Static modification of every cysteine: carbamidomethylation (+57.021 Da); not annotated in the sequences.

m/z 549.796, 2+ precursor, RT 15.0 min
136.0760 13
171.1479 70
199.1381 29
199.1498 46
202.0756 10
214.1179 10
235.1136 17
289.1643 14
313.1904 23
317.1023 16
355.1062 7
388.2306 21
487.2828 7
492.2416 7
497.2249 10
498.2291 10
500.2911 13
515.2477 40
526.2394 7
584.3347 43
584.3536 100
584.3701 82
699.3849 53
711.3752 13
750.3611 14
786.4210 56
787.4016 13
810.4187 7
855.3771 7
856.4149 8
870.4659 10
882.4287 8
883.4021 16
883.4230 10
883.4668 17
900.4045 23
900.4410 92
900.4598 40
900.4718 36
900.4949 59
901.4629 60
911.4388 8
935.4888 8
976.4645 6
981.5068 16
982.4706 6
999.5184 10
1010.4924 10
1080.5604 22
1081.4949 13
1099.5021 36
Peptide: VVNSDPVVGGR (prob. 99%)
Elemental formula: C46H79N15O16; Theoretical neutral mass: 1097.5829 Da; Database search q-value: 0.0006; Precursor neutral mass: 1097.577 Da; Order not fixed by the main ion series: P6-V7, G9-R11
Fragment matches: 171.1479 -> a2; 289.1643 -> y3; 313.1904 -> b3; 388.2306 -> y4; 498.2291 -> b5-NH3; 515.2477 -> b5; 584.3536 -> y6; 699.3849 -> y7; 711.3752 -> b7; 786.4210 -> y8; 882.4287 -> y9-H2O; 883.4230 -> y9-NH3; 900.4598 -> y9; 981.5068 -> y10-H2O; 999.5184 -> y10

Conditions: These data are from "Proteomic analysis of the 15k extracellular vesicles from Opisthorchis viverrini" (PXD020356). Sample source (organism): Opisthorchis viverrini. Recorded for this sample: material: extracellular vesicles pelleting at 15,000 g (microvesicles); extract: EV cargo (luminal) proteins. The proteins were cleaved with trypsin. The instrument in this experiment was TripleTOF 6600.